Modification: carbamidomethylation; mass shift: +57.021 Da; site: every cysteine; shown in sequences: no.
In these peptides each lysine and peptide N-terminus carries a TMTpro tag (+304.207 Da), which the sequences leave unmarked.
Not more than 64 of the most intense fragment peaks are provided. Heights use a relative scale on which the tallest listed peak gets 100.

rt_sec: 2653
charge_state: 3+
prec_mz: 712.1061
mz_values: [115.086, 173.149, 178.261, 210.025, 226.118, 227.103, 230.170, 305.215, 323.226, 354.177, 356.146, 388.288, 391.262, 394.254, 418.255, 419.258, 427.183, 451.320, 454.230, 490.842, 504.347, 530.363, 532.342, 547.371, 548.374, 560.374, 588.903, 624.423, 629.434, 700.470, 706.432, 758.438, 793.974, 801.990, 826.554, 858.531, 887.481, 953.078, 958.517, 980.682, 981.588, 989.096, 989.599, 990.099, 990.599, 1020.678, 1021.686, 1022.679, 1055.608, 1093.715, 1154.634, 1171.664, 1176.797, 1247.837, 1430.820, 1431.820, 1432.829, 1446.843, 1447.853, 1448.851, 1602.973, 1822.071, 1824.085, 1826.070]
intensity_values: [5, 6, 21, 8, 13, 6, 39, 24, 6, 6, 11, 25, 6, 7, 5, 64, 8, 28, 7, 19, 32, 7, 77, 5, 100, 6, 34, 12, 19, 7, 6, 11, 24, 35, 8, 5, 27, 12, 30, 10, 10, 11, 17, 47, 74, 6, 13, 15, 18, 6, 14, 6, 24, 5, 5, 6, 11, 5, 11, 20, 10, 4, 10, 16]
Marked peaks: 451.32 = y1, 548.37 = y2, 980.68 = y3, 490.84 = y3^2, 1176.80 = y5, 588.90 = y5^2, 1247.84 = y6, 624.42 = y6^2, 1602.97 = y9, 801.99 = y9^2, 858.53 = y10^2, 419.26 = b1, 532.34 = b2, 758.44 = b4, 887.48 = b5, 958.52 = b6, 1154.63 = b8, 793.97 = b9^2, 530.36 = y2-18, 391.26 = a1, 504.35 = a2, 706.43 = p-17^3, 227.10 = internal PE, 356.15 = internal PEE, 427.18 = internal PEEA, 629.43 = internal PVK, 700.47 = internal APVK, 305.22 = tag ion
Rank 1: NIPEEAPVKPK (secure)
Modifications: only the fixed ones
Theoretical neutral mass: 2133.2979 Da
Intensity explained: 57%
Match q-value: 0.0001
Protein's organism: Mus musculus
Observed mass: 2133.296 Da
Order not shown by the fragments: P3-E4, P7-V8

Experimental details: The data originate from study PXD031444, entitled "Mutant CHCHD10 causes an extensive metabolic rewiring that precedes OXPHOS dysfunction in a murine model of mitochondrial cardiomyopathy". The sample comes from Mus musculus. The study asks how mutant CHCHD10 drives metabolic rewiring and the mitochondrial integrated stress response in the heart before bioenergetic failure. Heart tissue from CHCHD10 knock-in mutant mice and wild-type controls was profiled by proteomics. Recorded for this sample: material: heart. Proteins were digested with trypsin. Recorded with HCD fragmentation (instrument: Orbitrap Fusion Lumos).